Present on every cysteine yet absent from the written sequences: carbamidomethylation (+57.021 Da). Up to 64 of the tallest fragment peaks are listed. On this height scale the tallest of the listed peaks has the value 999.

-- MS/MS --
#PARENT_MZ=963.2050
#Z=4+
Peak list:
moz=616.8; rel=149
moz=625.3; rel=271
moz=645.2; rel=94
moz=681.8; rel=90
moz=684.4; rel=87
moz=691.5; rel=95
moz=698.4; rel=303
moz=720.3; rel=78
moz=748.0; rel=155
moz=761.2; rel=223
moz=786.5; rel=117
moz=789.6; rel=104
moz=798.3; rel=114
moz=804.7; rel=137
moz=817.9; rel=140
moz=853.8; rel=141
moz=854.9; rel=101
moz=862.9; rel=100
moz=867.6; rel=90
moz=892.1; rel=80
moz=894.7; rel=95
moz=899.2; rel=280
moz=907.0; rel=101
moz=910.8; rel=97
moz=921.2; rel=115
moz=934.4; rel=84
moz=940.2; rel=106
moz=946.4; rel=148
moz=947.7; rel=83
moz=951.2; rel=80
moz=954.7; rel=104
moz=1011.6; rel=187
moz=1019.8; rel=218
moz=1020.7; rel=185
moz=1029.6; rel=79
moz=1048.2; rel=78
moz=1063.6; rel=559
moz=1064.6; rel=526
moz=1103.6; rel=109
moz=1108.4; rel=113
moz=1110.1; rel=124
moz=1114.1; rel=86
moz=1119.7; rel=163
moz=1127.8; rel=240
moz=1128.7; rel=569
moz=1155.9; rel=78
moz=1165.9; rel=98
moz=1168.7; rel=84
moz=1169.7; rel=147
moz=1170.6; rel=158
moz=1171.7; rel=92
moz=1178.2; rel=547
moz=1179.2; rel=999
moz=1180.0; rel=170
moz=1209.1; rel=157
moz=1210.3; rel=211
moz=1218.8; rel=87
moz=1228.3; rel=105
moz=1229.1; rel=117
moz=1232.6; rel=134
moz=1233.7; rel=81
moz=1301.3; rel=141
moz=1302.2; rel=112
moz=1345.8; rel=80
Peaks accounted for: b12^2 = 698.4 | b13^2 = 748.0 | y18^2 = 1063.6 | b10 = 1103.6 | y20^2 = 1178.2 | b21^2 = 1209.1 | y21^2 = 1228.3 | b11 = 1232.6 | b11+i = 1233.7
First choice: SINDVFKDIAEYVTESQNYLSALPENCKCENAK
Match probability: 99%
PTMs: only the fixed ones | Monoisotopic mass: 3848.7873 Da | Precursor error: +0.9 ppm | Cleavages seen: 6 of 32 | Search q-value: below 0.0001 | Measured neutral mass: 3848.791 Da | Stretches of unproven order: S1-A10, T14-E15, S16-S21, A22-K33

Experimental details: Origin (species): Magallana gigas. Sample conditions: material: gill mitochondria; extract: phosphoprotein-enriched mitochondrial proteins. Digested with trypsin. Low-resolution MS/MS; allow 0.5 m/z on fragment masses.